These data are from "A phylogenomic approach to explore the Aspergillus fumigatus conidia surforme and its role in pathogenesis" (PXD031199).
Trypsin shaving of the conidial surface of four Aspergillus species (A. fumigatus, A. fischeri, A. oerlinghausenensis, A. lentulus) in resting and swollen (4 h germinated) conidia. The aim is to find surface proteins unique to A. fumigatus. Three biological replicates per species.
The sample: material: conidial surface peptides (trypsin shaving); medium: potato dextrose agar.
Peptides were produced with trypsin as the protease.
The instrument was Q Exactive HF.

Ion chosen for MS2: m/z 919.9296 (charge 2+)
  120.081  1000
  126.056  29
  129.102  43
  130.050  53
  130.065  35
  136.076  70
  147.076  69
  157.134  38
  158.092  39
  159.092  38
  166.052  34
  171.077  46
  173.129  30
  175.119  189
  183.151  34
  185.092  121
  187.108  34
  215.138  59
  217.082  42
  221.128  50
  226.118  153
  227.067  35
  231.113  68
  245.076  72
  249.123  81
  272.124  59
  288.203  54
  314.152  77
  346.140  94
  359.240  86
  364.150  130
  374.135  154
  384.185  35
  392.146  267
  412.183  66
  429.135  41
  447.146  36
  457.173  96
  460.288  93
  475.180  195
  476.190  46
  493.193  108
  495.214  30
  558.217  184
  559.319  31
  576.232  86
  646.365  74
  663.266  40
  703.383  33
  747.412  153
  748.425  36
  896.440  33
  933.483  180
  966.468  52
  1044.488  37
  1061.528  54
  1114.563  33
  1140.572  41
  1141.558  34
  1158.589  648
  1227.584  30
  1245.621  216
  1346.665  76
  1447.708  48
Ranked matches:
1. [Formyl]-DTFTTSPQGETWTAIR (prob. 65%)
2. DT[Formyl]FTTSPQGETWTAIR (prob. 20%)
Observed mass: 1837.845 Da
Assignments (top candidate):
  120.081  1000 "F immonium"
  126.056  29 "?"
  129.102  43 "?"
  130.050  53 "?"
  130.065  35 "?"
  136.076  70 "?"
  147.076  69 "?"
  157.134  38 "?"
  158.092  39 "y1-NH3+"
  159.092  38 "W immonium"
  166.052  34 "?"
  171.077  46 "?"
  173.129  30 "?"
  175.119  189 "y1+"
  183.151  34 "?"
  185.092  121 "int(SP)"
  187.108  34 "?"
  215.138  59 "?"
  217.082  42 "a2+"
  221.128  50 "int(TF-CO)"
  226.118  153 "int(PQ)"
  227.067  35 "b2-H2O+"
  231.113  68 "int(TF-H2O)"
  245.076  72 "b2+"
  249.123  81 "int(TF)"
  272.124  59 "?"
  288.203  54 "y2+"
  314.152  77 "?"
  346.140  94 "?"
  359.240  86 "y3+"
  364.150  130 "a3+"
  374.135  154 "b3-H2O+"
  384.185  35 "?"
  392.146  267 "b3+"
  412.183  66 "int(PQGE)"
  429.135  41 "?"
  447.146  36 "?"
  457.173  96 "?"
  460.288  93 "y4+"
  475.180  195 "b4-H2O+"
  476.190  46 "?"
  493.193  108 "b4+"
  495.214  30 "?"
  558.217  184 "?"
  559.319  31 "?"
  576.232  86 "b5-H2O+"
  646.365  74 "y5+"
  663.266  40 "b6-H2O+"
  703.383  33 "?"
  747.412  153 "y6+"
  748.425  36 "?"
  896.440  33 "?"
  933.483  180 "y8+"
  966.468  52 "?"
  1044.488  37 "?"
  1061.528  54 "y9+"
  1114.563  33 "?"
  1140.572  41 "y10-H2O+"
  1141.558  34 "y10-NH3+"
  1158.589  648 "y10+"
  1227.584  30 "?"
  1245.621  216 "y11+"
  1346.665  76 "y12+"
  1447.708  48 "y13+"